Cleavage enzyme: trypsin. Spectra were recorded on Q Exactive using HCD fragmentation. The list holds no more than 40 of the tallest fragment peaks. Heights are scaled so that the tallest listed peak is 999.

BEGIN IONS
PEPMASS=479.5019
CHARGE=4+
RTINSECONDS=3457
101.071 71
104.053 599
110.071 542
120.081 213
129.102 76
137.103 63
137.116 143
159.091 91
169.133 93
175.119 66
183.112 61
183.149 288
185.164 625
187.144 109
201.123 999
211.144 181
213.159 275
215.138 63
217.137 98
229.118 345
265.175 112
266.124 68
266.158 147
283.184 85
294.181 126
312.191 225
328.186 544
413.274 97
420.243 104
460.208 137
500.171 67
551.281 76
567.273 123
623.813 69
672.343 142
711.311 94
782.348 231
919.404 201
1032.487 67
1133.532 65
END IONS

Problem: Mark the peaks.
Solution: 283.184 = y2 +QK[Label:13C(6)15N(2)], 420.243 = y3 +H, 551.281 = y4 +M, 711.311 = y5 +C[Carbamidomethyl], 782.348 = y6 +A, 919.404 = y7 +H, 460.208 = y7++, 1032.487 = y8 +L, 1133.532 = y9 +T, 567.273 = y9++, 623.813 = y10++ +L, 672.343 = y11++ +P, 213.159 = b2 +VL, 328.186 = b3 +D, 137.116 = y1-H2O, 265.175 = y2-H2O, 266.158 = y2-NH3, 185.164 = a2, 183.149 = int. PL-CO, 187.144 = int. LT-CO, 201.123 = int. LD-CO, 211.144 = int. PL, 215.138 = int. LT, 229.118 = int. LD, 266.124 = int. HQ, 294.181 = int. PLT-H2O, 312.191 = int. PLT, 500.171 = int. HAC[Carbamidomethyl]M, 101.071 = immonium Q, 104.053 = immonium M, 110.071 = immonium H

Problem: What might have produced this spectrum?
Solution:
1) VLDIMPLTLHAC[Carbamidomethyl]MHQK[Label:13C(6)15N(2)]: 0.99

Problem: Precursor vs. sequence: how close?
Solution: The m/z calculates to 479.5015, so the error is +0.8 ppm.

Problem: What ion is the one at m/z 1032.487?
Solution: The peak at m/z 1032.487 comes from y8, that is, the last 8 residues (LHACMHQK), charge 1+.

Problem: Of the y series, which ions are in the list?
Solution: y2, y3, y4, y5, y6, y7, y8, y9, y10 and y11.

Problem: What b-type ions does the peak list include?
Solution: b2 and b3.